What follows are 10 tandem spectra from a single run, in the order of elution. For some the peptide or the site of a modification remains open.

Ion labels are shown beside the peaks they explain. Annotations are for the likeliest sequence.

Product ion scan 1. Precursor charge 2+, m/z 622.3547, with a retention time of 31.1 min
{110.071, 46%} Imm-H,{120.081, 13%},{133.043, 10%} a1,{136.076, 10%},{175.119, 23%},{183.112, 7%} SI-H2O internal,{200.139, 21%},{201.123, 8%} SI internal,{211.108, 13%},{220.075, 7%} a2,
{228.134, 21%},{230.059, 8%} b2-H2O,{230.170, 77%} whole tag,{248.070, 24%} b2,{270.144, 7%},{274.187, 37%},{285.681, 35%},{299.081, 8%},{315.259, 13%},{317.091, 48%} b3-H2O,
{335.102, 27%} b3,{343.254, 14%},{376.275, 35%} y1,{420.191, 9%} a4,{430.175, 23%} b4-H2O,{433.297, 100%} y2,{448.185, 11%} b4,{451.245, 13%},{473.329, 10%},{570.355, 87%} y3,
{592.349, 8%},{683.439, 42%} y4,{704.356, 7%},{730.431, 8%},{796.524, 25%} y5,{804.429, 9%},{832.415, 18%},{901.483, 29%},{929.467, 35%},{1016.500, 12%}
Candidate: C(+57.02)SSILLHGK(+229.16)
Posterior probability: 99%
Modified residues: carbamidomethylation on C1 and a TMT 6/10/11-plex tag on K9 | Theoretical neutral mass: 1242.6957 Da | Bond coverage: 7 of 8 | From protein: Sodium/potassium-transporting ATPase subunit alpha-1 (Atp1a1, Q8VDN2) | Position in protein: 518-526 | Organism: Mus musculus | Measured neutral mass: 1242.695 Da | Order not shown by the fragments: C1-S2

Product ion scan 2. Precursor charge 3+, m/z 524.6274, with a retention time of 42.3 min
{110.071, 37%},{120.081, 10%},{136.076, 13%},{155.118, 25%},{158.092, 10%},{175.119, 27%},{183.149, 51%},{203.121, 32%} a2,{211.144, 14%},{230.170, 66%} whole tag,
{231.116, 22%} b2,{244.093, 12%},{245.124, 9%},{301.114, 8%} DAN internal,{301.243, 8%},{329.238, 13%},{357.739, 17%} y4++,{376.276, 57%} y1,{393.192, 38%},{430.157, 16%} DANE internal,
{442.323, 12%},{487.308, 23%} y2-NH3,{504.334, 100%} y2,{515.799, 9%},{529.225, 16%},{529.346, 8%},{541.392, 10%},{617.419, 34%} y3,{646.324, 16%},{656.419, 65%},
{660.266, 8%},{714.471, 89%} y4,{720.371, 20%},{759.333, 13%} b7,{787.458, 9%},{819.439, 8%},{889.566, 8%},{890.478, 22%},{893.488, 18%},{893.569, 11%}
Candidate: VMVDANEVPIQK(+229.16)
Posterior probability: 99%
Modified residues: a TMT 6/10/11-plex tag on K12 | Theoretical neutral mass: 1570.8592 Da | Bond coverage: 6 of 11 | From protein: Glycine amidinotransferase, mitochondrial (Gatm, Q9D964) | Position in protein: 370-381 | Organism: Mus musculus | Measured neutral mass: 1570.860 Da | Order not shown by the fragments: V1-M2, V3-E7

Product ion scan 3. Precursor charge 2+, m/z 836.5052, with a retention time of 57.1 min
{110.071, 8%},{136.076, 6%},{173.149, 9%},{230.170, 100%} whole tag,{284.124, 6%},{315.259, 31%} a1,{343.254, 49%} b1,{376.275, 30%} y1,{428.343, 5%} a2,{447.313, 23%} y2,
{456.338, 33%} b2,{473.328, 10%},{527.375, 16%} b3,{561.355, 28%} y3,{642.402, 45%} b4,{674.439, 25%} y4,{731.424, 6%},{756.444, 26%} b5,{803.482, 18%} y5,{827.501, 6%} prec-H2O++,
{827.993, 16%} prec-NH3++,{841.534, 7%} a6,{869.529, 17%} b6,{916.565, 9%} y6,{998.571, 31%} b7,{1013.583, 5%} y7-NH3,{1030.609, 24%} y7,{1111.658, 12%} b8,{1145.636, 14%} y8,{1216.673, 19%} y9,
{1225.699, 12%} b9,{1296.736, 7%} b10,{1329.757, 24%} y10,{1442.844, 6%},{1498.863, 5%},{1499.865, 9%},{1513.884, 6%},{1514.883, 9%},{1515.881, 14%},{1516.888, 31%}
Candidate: (+229.16)-ILADNLELNAK(+229.16)
Posterior probability: 99%
Modified residues: a TMT 6/10/11-plex tag on the N-terminus and a TMT 6/10/11-plex tag on K11 | Theoretical neutral mass: 1670.9973 Da | Bond coverage: 10 of 10 | From protein: Meprin A subunit alpha (Mep1a, P28825) | Position in protein: 81-91 | Organism: Mus musculus | Measured neutral mass: 1670.996 Da | Order not shown by the fragments: none

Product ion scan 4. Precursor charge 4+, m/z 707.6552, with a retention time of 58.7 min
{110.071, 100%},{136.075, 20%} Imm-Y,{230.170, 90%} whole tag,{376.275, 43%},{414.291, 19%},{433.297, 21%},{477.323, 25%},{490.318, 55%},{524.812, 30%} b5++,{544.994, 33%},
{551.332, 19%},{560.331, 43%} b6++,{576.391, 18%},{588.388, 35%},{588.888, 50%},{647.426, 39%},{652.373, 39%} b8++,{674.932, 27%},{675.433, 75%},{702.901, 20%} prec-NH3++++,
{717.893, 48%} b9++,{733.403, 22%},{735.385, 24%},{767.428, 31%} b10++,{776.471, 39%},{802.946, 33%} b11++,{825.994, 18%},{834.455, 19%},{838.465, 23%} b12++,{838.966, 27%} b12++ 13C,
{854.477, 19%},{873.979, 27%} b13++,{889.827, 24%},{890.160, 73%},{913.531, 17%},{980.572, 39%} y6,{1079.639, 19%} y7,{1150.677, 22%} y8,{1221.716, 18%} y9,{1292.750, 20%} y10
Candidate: (+229.16)-NFAEK(+229.16)APSMVAAAVTYSK(+229.16)PR isolated at M+2
Posterior probability: 90%
Modified residues: a TMT 6/10/11-plex tag on the N-terminus, a TMT 6/10/11-plex tag on K5 and a TMT 6/10/11-plex tag on K18 | Theoretical neutral mass: 2824.5878 Da | Bond coverage: 9 of 19 | From protein: ATP synthase F(0) complex subunit g, mitochondrial (Atp5mg, Q9CPQ8) | Position in protein: 7-26 | Organism: Mus musculus | Measured neutral mass: 2826.592 Da (M+2 peak) | Order not shown by the fragments: N1-K5, P7-S8, T15-R20

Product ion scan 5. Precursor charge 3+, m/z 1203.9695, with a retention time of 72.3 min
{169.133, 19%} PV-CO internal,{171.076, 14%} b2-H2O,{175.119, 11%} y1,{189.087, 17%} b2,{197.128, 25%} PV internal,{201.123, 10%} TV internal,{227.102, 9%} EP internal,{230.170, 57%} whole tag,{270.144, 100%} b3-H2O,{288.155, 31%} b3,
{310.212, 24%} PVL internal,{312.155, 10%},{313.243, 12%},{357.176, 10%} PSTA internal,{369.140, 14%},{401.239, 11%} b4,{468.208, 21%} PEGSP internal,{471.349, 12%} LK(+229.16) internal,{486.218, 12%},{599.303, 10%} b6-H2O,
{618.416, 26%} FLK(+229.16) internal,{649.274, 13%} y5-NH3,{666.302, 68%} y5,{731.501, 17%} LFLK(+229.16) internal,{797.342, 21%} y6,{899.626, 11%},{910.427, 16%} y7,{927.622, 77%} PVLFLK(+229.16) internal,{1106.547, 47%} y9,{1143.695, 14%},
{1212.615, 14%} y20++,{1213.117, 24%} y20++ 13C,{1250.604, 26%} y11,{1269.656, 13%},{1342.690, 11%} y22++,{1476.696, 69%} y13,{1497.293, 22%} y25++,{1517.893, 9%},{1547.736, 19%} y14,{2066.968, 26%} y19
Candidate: STVLSEPVLFLK(+229.16)PSTAYAPEGSPVLMPAYC(+57.02)R
Posterior probability: 99%
Modified residues: a TMT 6/10/11-plex tag on K12 and carbamidomethylation on C30 | Theoretical neutral mass: 3608.8826 Da | Bond coverage: 15 of 30 | From protein: Oxaloacetate tautomerase FAHD1, mitochondrial (Fahd1, Q8R0F8) | Position in protein: 33-63 | Organism: Mus musculus | Measured neutral mass: 3608.887 Da | Order not shown by the fragments: S1-T2, S5-E6, P7-L9, F10-L11, P13-Y17, P19-E20, G21-S22, P23-V24, P27-C30

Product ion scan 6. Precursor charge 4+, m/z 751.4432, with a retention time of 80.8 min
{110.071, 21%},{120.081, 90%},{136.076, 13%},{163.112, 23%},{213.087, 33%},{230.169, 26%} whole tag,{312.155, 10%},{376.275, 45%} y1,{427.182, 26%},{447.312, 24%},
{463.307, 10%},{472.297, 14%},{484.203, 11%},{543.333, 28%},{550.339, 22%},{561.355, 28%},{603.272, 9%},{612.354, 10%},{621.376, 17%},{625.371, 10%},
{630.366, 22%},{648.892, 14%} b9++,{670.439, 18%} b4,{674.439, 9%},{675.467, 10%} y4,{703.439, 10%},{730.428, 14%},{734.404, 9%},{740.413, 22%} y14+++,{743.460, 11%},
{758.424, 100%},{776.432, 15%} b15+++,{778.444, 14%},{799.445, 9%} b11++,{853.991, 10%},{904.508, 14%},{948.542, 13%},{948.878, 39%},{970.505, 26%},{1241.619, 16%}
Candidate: (+229.16)-ILVDLERLDWDK(+229.16)AWDVTVK(+229.16) isolated at M+1
Posterior probability: 50%
Alternative assignments: something else, 50%
Measured neutral mass: 3001.744 Da (M+1 peak)

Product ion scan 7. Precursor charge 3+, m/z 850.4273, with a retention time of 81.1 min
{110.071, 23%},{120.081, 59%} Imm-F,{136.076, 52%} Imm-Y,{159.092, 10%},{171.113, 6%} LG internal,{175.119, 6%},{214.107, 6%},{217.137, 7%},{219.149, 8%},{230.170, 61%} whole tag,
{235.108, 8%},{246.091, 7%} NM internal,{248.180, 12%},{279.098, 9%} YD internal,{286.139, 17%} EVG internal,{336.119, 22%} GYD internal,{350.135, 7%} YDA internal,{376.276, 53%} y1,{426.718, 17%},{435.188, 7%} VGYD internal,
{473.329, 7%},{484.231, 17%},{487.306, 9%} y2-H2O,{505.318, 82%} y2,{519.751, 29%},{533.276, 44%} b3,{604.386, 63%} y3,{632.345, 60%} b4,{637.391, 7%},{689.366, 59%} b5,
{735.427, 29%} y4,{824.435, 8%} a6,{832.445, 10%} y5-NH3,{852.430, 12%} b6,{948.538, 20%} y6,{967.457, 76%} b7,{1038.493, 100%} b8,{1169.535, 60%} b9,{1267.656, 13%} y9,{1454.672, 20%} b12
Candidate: (+229.16)-SSEVGYDAMLGDFVNMVEK(+229.16)
Posterior probability: 99%
Modified residues: a TMT 6/10/11-plex tag on the N-terminus and a TMT 6/10/11-plex tag on K19 | Theoretical neutral mass: 2548.2595 Da | Bond coverage: 14 of 18 | From protein: 60 kDa heat shock protein, mitochondrial (Hspd1, P63038) | Position in protein: 498-516 | Organism: Mus musculus | Measured neutral mass: 2548.260 Da | Order not shown by the fragments: S1-E3, G11-D12, V14-N15

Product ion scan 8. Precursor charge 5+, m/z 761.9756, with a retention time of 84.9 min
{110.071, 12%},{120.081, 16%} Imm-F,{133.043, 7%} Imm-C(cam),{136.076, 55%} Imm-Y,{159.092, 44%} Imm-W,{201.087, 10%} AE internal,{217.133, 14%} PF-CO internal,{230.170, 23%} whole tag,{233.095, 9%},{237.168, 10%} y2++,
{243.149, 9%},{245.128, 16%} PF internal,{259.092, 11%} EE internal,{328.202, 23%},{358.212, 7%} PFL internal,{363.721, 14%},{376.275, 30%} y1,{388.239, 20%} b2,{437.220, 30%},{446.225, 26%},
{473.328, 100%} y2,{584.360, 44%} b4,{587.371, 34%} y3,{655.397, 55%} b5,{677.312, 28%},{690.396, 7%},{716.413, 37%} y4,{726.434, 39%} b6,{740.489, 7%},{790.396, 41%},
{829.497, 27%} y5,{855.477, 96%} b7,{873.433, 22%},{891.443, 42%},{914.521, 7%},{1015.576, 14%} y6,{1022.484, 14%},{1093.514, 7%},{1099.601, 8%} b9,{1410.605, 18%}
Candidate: (+229.16)-SAPVAAEPFLSGTSSNYVEEMYC(+57.02)AWLENPK(+229.16)
Posterior probability: 90%
Modified residues: a TMT 6/10/11-plex tag on the N-terminus, carbamidomethylation on C23 and a TMT 6/10/11-plex tag on K30 | Theoretical neutral mass: 3804.8421 Da | Bond coverage: 12 of 29 | From protein: 2-oxoglutarate dehydrogenase complex component E1 (Ogdh, Q60597) | Position in protein: 41-70 | Organism: Mus musculus | Measured neutral mass: 3804.842 Da | Order not shown by the fragments: S1-A2, P3-V4, P8-F9, L10-A24

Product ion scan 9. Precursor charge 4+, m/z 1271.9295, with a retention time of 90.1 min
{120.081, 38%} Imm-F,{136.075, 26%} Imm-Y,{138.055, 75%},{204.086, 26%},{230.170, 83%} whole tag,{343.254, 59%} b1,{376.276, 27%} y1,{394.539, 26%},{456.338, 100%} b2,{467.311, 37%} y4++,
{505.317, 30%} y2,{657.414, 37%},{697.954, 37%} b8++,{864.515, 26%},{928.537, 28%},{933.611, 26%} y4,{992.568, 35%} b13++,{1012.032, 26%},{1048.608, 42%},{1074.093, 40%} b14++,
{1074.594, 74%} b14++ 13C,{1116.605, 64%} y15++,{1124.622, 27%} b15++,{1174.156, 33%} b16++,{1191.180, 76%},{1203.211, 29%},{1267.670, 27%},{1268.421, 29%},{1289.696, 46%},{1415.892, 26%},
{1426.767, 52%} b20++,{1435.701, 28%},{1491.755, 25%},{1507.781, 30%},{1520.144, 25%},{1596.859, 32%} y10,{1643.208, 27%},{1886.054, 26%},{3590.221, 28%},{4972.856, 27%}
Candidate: (+229.16)-LLPLELEK(+229.16)TAC(+57.02)QEYTVTEFQPLYYVAESFNDAK(+229.16)EK(+229.16) isolated at M+1
Posterior probability: 85%
Alternative assignments: something else, 15%
Modified residues: a TMT 6/10/11-plex tag on the N-terminus, a TMT 6/10/11-plex tag on K8, carbamidomethylation on C11, a TMT 6/10/11-plex tag on K33 and a TMT 6/10/11-plex tag on K35 | Theoretical neutral mass: 5082.6963 Da | Bond coverage: 12 of 34 | From protein: Phenylalanine-4-hydroxylase (Pah, P16331) | Position in protein: 364-398 | Organism: Mus musculus | Measured neutral mass: 5083.689 Da (M+1 peak) | Order not shown by the fragments: P3-K8, T9-E13, T17-Q20, P21-V25, A26-D31, A32-K33

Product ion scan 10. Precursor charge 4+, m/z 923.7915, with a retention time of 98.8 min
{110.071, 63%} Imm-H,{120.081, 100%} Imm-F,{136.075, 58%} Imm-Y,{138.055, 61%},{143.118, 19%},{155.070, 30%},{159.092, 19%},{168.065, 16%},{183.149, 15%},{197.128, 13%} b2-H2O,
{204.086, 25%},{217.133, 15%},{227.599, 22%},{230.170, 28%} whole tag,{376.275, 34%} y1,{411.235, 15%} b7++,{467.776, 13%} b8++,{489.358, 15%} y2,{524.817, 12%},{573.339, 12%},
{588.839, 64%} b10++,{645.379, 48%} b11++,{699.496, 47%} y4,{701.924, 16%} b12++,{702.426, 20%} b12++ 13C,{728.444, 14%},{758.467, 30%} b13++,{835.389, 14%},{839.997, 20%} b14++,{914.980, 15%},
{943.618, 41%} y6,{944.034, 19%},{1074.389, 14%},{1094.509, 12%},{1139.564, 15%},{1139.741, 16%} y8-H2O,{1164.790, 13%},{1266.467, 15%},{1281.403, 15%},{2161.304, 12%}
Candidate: LTRVDVHLLELLLYVEELDASLLTPFPLLK(+229.16)
Posterior probability: 90%
Modified residues: a TMT 6/10/11-plex tag on K30 | Theoretical neutral mass: 3691.1419 Da | Bond coverage: 11 of 29 | From protein: Glutathione S-transferase A2 (Gsta2, P10648) | Position in protein: 153-182 | Organism: Mus musculus | Measured neutral mass: 3691.137 Da | Order not shown by the fragments: L1-H7, L9-E10, V15-T24, P25-F26, P27-L28

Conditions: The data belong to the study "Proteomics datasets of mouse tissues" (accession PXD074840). Species sampled: Mus musculus. Tissue-resolved proteome and N-glycoproteome atlas of adult male and female C57BL/6N mice across many tissues. Each tissue was analysed as a TMT 11-plex set of five males and five females plus a pooled reference. Experimental condition: strain: C57BL/6N; sex: male and female mixed in TMT set. The digesting enzyme was trypsin. The mass spectrometer used was Orbitrap Exploris 240, with HCD as the fragmentation method.